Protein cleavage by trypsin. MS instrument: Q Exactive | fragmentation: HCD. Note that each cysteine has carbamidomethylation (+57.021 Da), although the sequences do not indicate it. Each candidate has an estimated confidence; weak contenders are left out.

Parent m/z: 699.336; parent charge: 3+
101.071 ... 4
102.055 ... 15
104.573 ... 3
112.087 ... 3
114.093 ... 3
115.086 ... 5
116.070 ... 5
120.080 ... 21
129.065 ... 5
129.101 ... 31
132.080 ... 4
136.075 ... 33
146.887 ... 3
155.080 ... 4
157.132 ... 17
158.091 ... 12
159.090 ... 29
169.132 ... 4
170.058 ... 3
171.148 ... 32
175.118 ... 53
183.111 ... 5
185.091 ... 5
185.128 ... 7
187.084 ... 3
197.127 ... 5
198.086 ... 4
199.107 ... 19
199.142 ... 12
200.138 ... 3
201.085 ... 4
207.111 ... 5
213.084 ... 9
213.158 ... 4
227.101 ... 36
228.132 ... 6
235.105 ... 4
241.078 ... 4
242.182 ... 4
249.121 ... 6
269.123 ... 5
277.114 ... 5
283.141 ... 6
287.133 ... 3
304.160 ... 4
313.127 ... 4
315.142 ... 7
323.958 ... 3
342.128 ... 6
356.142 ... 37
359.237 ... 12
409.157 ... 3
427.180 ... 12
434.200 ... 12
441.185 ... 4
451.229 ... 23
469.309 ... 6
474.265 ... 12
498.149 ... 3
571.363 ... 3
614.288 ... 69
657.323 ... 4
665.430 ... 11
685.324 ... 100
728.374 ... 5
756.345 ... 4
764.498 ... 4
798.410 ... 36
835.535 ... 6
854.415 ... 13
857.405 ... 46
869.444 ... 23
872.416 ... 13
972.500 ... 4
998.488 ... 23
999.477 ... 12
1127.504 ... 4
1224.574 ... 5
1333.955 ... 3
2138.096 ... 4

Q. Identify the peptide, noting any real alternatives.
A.
#1 VVGSWQAGSPEEALAYFER [99%]

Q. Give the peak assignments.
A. 101.071 (imm Q), 102.055 (imm E), 112.087 (imm R-NH3), 120.080 (imm F), 129.065 (int AG), 136.075 (imm Y), 157.132 (int AL-CO), 158.091 (y1-NH3), 159.090 (imm W), 171.148 (a2), 175.118 (y1), 185.091 (int SP), 185.128 (int AL), 199.107 (int PE-CO), 199.142 (b2), 201.085 (int EA), 207.111 (int AY-CO), 227.101 (int PE), 235.105 (int AY), 249.121 (int FE-CO), 277.114 (int FE), 287.133 (y2-NH3), 304.160 (y2), 315.142 (int WQ), 356.142 (int PEE), 427.180 (int PEEA), 434.200 (y3-NH3), 451.229 (y3), 614.288 (y4), 657.323 (b6), 685.324 (y5), 728.374 (b7), 798.410 (y6), 854.415 (b9-H2O), 869.444 (y7), 872.416 (b9), 998.488 (y8), 1224.574 (y10)

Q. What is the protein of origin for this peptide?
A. DUF349 domain-containing protein (SCO1511, Q8CK26), residues 25 to 43.

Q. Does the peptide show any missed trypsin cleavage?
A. Missed cleavages: none.

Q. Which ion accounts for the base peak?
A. m/z 685.324 corresponds to y5, i.e. the last 5 residues (AYFER), charge 1+.